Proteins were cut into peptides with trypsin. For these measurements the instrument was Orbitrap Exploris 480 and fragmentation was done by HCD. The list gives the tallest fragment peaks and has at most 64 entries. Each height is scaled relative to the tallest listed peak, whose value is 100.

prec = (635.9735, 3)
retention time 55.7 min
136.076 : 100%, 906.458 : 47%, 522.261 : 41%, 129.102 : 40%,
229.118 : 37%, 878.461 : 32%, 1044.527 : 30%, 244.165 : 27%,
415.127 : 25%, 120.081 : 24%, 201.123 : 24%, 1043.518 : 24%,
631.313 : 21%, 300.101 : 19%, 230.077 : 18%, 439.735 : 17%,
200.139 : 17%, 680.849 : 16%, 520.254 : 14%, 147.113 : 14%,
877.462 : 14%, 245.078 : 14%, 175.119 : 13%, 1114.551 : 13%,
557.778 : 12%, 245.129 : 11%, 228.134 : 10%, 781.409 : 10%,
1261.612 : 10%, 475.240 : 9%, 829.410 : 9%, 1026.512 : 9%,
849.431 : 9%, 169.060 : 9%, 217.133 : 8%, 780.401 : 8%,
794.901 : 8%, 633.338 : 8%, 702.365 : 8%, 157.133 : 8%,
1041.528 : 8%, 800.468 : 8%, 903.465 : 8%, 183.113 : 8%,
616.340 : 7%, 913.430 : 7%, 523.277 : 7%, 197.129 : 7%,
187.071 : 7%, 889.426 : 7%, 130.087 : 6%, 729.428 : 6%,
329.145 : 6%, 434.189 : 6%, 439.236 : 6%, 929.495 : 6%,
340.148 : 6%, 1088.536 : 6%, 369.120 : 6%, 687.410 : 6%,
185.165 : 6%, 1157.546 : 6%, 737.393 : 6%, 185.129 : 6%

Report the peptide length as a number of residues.
16 residues in total.

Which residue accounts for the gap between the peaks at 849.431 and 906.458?
The match is glycine (G): gap 57.027, residue mass 57.021.

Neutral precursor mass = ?
1904.899 Da = 3 × (m/z − 1.00728).

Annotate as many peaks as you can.
175.119 [y(1)], 475.240 [y(3)], 702.365 [y(5)], 849.431 [y(6)], 906.458 [y(7)], 1043.518 [y(8)], 522.261 [y(8)^2], 1114.551 [y(9)], 557.778 [y(9)^2], 1261.612 [y(10)], 631.313 [y(10)^2], 680.849 [y(11)^2], 737.393 [y(12)^2], 794.901 [y(13)^2], 187.071 [b(2)], 889.426 [y(7)-NH3], 169.060 [b(2)-H2O], 300.101 [b(3)-H2O], 415.127 [b(4)-H2O], 200.139 [int NI-CO], 201.123 [int DL-CO], 228.134 [int NI], 229.118 [int DL], 120.081 [immonium F], 136.076 [immonium Y], 1044.527 [y(8) iso1]

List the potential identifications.
EGMDLVFAHGFNIHYR (almost certain, 99%)